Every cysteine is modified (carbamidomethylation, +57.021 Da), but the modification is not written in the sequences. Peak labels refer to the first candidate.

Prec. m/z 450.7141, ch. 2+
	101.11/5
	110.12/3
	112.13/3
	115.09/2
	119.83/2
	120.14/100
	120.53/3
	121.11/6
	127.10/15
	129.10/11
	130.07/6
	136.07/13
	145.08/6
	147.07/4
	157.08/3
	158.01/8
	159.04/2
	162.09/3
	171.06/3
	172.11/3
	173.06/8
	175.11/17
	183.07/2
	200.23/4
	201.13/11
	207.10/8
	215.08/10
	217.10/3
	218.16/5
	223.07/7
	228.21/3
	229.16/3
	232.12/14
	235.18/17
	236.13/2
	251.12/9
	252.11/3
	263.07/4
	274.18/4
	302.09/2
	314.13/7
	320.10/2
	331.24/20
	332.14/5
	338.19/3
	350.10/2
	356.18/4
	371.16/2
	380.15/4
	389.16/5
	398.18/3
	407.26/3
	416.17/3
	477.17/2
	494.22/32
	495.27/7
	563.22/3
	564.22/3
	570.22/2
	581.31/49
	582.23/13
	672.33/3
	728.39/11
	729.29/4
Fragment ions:
175.11  y1 +R
232.12  y2 +G
331.24  y3 +V
494.22  y4 +Y
581.31  y5 +S
728.39  y6 +F
173.06  b2 +GD
320.10  b3 +F
407.26  b4 +S
570.22  b5 +Y
157.08  y1-H2O
158.01  y1-NH3
215.08  y2-NH3
302.09  b3-H2O
389.16  b4-H2O
145.08  a2
120.14  immonium F
136.07  immonium Y
495.27  y4+i
582.23  y5+i
729.29  y6+i
Candidates, best first:
1) GDFSYVGR: confident
Modifications: none | Matched intensity: 62% | Backbone bonds with an ion: 6 of 7 | Taxon: Escherichia coli | Neutral mass: 899.414 Da

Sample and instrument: The sample comes from Escherichia coli. Recorded for this sample: material: cells. Proteolysis was carried out with trypsin. The instrument used was Orbitrap Fusion Lumos. MS2 resolution: low (0.5 m/z tolerance).